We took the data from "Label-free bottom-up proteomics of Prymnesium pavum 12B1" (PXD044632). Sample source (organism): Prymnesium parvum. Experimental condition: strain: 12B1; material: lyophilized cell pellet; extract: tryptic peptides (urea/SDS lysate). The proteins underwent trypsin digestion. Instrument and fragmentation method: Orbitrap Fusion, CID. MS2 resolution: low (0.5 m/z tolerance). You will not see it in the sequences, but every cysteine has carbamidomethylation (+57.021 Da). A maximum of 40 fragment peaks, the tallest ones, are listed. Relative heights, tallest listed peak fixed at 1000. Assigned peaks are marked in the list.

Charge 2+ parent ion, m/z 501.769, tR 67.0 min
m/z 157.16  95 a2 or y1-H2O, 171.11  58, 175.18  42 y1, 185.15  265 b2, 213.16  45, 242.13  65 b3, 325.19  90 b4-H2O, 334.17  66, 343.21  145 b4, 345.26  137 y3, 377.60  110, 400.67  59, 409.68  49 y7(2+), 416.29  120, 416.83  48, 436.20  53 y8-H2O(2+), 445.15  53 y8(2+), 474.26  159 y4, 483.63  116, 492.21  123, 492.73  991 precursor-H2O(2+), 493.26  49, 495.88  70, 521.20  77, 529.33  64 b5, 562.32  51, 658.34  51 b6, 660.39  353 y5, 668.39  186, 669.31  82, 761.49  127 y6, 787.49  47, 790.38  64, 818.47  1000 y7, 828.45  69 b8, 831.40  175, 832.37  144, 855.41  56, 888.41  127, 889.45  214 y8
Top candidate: LAGTWEGLR, 0.99
Monoisotopic mass: 1001.5294 Da
Cleavages seen: 7 of 8
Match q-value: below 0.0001
Species: Prymnesium parvum
Measured neutral mass: 1001.523 Da